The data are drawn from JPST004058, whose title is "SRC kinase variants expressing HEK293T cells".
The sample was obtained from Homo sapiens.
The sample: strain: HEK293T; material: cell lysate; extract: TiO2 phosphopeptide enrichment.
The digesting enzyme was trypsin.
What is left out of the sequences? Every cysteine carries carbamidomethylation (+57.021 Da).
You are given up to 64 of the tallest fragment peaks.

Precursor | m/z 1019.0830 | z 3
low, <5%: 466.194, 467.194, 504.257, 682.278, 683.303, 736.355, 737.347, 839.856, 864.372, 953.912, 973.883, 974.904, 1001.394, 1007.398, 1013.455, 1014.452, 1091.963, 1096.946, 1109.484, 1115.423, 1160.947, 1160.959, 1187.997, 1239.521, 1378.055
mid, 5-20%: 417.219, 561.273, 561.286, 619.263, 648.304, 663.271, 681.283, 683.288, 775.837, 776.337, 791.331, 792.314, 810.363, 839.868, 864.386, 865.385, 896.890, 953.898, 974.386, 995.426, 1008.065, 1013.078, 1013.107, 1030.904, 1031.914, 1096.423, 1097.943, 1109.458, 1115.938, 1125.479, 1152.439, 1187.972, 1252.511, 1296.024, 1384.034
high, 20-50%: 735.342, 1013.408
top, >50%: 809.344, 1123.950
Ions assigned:
y4: 417.219
b4: 466.194
y5: 504.257
y6: 561.273
y12++: 619.263
y7: 648.304
b6-H2O: 663.271
b6: 681.283
y13++: 683.288
y8: 735.342
y15++: 775.837
y15++ isotope: 776.337
b7-H2O: 791.331
b7-NH3: 792.314
b7: 809.344
y16++: 839.868
y9: 864.386
y17++: 896.890
y18++: 953.912
y10: 995.426
prec-H2O+++: 1013.078
prec-NH3+++: 1013.408
y11: 1109.458
y20-NH3++: 1115.423
y20++: 1123.950
y21++: 1187.972
Possible peptides: {"QSSYSQQPY[Phospho]NNQGQQQNMESSGSQGGR": "99%"}
Modified residues: phosphorylation on Y9
Calculated monoisotopic mass: 3054.2159 Da
Explained intensity: 67%
Bond coverage: 17 of 26